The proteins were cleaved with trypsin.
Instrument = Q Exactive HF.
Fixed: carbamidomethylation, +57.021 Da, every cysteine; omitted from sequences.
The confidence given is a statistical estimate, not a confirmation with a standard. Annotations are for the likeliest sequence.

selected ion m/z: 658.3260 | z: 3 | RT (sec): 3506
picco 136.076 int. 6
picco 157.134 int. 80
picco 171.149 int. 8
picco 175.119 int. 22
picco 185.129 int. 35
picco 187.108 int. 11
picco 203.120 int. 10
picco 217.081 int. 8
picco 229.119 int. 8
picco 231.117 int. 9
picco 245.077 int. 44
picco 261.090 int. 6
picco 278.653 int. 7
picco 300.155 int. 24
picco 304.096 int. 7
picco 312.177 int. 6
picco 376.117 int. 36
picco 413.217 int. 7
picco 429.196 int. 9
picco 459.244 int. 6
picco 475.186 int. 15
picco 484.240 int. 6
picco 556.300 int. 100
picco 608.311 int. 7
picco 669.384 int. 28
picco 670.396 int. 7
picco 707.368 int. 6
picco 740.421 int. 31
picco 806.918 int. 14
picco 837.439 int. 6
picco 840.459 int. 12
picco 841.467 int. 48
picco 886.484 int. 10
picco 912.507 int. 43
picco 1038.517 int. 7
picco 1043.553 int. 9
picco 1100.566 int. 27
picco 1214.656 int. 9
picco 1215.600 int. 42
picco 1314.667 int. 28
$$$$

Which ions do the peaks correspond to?
y4	556.30
a2	157.13
y7	841.47
internal-DE	245.08
y8	912.51
y11	1215.60
internal-DEM	376.12
b2	185.13
y6	740.42
y12	1314.67
y5	669.38
y10	1100.57
b3	300.16
y1	175.12
internal-DEMV	475.19
internal-MV-CO	203.12
b4	429.20
internal-MV	231.12
y9	1043.55
internal-LD	229.12
internal-DE-CO	217.08
internal-DGM	304.10
y4^2	278.65
y2	312.18
y13^2	707.37
internal-EM	261.09
y3	459.24

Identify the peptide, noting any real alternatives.
ALDEMVVDGMATALPFHR, 0.99

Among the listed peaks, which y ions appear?
y1, y2, y3, y4, y5, y6, y7, y8, y9, y10, y11, y12 and y13.